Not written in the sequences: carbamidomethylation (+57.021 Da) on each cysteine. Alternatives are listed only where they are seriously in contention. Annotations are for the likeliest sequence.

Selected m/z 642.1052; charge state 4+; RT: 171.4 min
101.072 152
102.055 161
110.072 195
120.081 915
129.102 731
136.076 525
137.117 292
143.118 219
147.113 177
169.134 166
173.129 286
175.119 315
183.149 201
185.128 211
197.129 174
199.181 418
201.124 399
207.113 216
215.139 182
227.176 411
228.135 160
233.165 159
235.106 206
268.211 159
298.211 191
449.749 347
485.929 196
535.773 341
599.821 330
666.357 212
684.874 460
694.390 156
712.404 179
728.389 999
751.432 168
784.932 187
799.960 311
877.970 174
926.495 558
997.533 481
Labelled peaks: 175.119 y1 +R | 449.749 y7^2 | 535.773 y9^2 +GD | 599.821 y10^2 +K | 684.874 y12^2 +GL | 728.389 y13^2 +S | 485.929 y13^3 | 784.932 y14^2 +L | 877.970 y16^2 +DA | 712.404 b6 | 926.495 b8 +VD | 997.533 b9 +A | 694.390 b6-H2O | 102.055 a1 | 201.124 a2 | 185.128 internal AL | 298.211 internal VVV | 136.076 Imm-Y
Suggested sequence: EVERVVVDALSGLKGDLAGRYYR
How sure: 0.90
Alternative assignments: n/a
Modifications: none
Elemental formula: C113H185N33O35
Calculated monoisotopic mass: 2564.3711 Da
Precursor mass error: +8.0 ppm
Explained intensity: 50%
Cleavages seen: 10 of 22
Protein match: Creatine kinase U-type, mitochondrial (CKMT1A, P12532)
Taxon: Homo sapiens
Precursor neutral mass: 2564.392 Da
Stretches of unproven order: E1-V6, G12-L13, G15-D16, L17-Y22

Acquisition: The origin of the sample is Homo sapiens. Recorded for this sample: material: breast tumour tissue (FFPE) spiked with super-SILAC mix. Proteins were digested with trypsin. These are HCD spectra.